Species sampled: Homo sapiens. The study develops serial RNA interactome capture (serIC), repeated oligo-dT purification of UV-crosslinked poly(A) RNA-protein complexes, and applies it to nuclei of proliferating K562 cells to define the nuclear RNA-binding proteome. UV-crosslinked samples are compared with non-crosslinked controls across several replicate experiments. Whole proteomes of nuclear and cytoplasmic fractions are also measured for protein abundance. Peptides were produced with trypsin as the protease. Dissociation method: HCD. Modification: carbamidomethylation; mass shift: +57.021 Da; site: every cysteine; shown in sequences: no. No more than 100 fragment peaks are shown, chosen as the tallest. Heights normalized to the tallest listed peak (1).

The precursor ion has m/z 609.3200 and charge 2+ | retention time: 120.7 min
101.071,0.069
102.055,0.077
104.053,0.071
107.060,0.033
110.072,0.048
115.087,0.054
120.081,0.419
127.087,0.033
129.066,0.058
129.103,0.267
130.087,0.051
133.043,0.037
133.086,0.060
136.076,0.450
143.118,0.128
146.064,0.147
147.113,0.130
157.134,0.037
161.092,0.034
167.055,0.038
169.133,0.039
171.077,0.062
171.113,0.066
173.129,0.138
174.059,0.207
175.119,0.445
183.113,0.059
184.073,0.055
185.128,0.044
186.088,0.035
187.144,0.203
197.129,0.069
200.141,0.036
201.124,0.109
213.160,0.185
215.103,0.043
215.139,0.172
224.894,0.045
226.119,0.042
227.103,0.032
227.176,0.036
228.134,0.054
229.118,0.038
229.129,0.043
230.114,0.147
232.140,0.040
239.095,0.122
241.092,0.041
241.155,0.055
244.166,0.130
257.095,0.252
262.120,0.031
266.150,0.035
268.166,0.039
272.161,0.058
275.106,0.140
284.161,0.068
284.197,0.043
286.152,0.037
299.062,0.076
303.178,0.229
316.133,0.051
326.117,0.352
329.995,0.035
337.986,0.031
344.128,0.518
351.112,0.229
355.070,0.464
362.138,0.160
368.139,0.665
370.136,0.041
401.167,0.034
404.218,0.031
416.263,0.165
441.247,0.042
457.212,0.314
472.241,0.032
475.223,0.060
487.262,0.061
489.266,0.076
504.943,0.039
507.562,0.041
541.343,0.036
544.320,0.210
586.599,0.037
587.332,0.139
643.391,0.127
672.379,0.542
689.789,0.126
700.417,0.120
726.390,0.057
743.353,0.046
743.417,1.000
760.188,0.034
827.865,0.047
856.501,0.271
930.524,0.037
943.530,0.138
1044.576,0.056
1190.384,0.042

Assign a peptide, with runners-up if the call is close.
(ac)-MTSLAQQLQR
Estimated confidence: almost certain

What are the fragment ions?
743.417 (y(6)); 672.379 (y(5)); 344.128 (b(3)-H2O); 175.119 (y(1)); 457.212 (b(4)-H2O); 856.501 (y(7)); 257.095 (b(2)-H2O); 303.178 (y(2)); 544.320 (y(4)); 174.059 (b(1)); 416.263 (y(3)); 362.138 (b(3)); 146.064 (a(1)); 275.106 (b(2)); 173.129 (internal SL-CO); 943.530 (y(8)); 201.124 (internal SL); 104.053 (imm(M)); 101.071 (imm(Q)); 475.223 (b(4)); 183.113 (internal SL-H2O); 272.161 (internal SLA); 726.390 (y(6)-NH3); 1044.576 (y(9)); 185.128 (internal LA); 441.247 (internal LAQQ); 286.152 (y(2)-NH3); 157.134 (internal LA-CO)

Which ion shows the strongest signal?
m/z 743.417 is identified as y(6), representing the last 6 residues (AQQLQR), charge 1+.

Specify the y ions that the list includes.
y1, y2, y3, y4, y5, y6, y7, y8 and y9.